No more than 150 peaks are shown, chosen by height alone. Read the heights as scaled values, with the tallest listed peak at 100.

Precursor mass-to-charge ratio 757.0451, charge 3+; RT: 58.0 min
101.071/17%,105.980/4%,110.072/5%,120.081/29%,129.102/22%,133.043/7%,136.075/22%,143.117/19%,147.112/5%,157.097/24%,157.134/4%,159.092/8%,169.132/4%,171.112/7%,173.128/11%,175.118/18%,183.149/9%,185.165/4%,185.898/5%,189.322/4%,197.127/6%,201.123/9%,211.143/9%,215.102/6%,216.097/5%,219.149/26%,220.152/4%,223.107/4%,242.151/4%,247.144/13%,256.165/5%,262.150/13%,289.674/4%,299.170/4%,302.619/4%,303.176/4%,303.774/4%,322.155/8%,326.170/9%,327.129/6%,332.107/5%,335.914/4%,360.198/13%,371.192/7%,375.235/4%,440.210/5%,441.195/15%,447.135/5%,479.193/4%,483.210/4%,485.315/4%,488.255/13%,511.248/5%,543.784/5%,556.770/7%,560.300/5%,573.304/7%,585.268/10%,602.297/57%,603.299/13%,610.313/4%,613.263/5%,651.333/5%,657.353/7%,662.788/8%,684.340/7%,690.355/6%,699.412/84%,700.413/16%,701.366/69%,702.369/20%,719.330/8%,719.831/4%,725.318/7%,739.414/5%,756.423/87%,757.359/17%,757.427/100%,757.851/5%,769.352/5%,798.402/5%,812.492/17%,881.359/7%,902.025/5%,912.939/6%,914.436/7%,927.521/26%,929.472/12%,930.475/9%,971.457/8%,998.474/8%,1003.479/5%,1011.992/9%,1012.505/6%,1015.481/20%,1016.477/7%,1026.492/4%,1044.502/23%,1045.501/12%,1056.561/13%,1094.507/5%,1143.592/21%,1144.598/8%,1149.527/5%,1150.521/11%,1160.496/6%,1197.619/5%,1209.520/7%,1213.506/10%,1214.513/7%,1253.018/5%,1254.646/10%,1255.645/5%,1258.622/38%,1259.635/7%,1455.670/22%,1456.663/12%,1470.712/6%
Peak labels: y1 175.12, y2 303.18, y3 360.20, y4 488.26, y5 602.30, y6 701.37, y8 929.47, y9 1044.50, y11 1254.65, y13 1470.71, y18(2+) 1011.99, b2 247.14, b8 914.44, b9 1015.48, b10(2+) 556.77, b13 1455.67, y5-17 585.27, y6-17 684.34, y9-18 1026.49, y18-17(2+) 1003.48, b13-18(2+) 719.33, a2 219.15, internal PLD 326.17, internal PLDD 441.20, imm. Q 101.07, imm. H 110.07, imm. F 120.08, a2 M+1 220.15, y5 M+1 603.30, y6 M+1 702.37, b13-18(2+) M+1 719.83, y8 M+1 930.48, b9 M+1 1016.48, y9 M+1 1045.50, y11 M+1 1255.65, b13 M+1 1456.66
Plausible peptides:
* VFNTISHDTPLDDIVNQGQR - 99%
Mods: none
Chemical formula: C97H153N29O34
Calculated mass: 2268.1135 Da
Measured neutral mass: 2268.113 Da

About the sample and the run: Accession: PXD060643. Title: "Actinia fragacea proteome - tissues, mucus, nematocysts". The analysed material came from Actinia fragacea. Conditions of this sample: material: nematocysts; extract: SDT buffer protein extract, trypsin digest. Enzymatic digestion was performed using trypsin. The instrument used was Q Exactive HF.